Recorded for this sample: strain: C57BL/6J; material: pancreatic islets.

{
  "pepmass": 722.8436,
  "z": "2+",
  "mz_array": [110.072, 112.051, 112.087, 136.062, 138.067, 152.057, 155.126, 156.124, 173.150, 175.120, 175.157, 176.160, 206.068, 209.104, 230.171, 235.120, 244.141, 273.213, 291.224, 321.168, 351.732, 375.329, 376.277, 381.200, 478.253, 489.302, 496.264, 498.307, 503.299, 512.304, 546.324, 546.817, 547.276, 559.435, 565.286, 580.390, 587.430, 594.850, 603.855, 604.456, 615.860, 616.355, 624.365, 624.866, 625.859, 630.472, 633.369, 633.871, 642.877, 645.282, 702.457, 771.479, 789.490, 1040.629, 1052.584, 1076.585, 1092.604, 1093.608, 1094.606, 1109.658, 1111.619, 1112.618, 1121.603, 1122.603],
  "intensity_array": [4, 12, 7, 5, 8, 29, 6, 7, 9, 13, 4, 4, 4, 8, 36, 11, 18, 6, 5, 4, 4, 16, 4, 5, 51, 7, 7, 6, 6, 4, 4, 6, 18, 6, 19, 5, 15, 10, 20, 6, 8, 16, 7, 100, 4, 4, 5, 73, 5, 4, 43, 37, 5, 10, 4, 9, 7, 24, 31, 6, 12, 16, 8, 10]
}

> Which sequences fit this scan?
* [TMT6plex]-K[TMT6plex]DS[Phospho]PHS[Phospho]R	very strong, 99%

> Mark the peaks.
175.120 [y1] | 587.430 [b1] | 702.457 [b2] | 244.141 [y2-H3PO4] | 381.200 [y3-H3PO4] | 478.253 [y4-H3PO4] | 771.479 [b3-H3PO4] | 503.299 [b5-H3PO4(2+)] | 559.435 [a1] | 110.072 [immonium H] | 112.087 [immonium R-NH3] | 230.171 [whole tag]

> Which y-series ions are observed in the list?
y1.

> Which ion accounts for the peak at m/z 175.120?
m/z 175.120 represents y1, namely the last residue (R), charge 1+.

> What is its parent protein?
Periphilin-1 (Pphln1, Q8K2H1), residues 152 to 158.